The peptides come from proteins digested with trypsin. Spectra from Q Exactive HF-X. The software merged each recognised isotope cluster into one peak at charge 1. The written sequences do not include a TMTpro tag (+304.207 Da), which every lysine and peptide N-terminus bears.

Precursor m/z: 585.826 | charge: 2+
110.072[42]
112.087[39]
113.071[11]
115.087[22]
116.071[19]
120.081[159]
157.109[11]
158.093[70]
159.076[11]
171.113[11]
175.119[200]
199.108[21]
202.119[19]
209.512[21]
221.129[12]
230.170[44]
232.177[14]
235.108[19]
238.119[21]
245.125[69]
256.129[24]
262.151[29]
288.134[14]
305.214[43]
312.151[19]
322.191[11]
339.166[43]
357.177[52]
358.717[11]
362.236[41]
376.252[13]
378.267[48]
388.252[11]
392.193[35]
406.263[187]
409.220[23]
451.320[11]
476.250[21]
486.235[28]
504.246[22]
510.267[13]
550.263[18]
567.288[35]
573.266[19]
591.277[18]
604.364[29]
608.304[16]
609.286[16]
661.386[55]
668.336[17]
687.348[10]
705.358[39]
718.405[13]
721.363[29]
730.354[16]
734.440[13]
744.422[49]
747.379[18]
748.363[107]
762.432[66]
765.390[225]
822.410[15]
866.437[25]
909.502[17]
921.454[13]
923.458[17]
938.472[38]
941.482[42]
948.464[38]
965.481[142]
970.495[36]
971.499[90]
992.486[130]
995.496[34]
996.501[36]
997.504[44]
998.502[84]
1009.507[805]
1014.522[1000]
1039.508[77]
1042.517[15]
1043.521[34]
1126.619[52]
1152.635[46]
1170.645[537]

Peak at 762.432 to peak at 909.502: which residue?
The separation is 147.070, consistent with phenylalanine (F) at residue mass 147.068.

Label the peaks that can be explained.
precursor 1170.645; y7 765.390; y1 175.119; b1 406.263; immonium F 120.081; y7-NH3 748.363; y1-NH3 158.093; y2-NH3 245.125; b5 762.432; b4 661.386; PTGT internal 357.177; b5-H2O 744.422; a1 378.267; intact tag 305.214; immonium R-NH3 112.087; y3-NH3 392.193; y5 567.288; b3 604.364; y2 262.151; PTG internal 256.129; y3 409.220; PTGTF internal 504.246; PTG-H2O internal 238.119; y7-H2O 747.379; y5-NH3 550.263; PTGTFS internal 591.277; b6 909.502; y6 668.336; y4 510.267; a5 734.440; y1-H2O 157.109

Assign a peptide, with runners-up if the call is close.
TPTGTFSR (secure)

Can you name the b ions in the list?
b1, b3, b4, b5 and b6.

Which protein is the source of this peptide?
Leiomodin-2 (LMOD2, Q6P5Q4), residues 59 to 66.

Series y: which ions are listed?
y1, y2, y3, y4, y5, y6 and y7.

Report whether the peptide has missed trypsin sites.
The peptide contains none.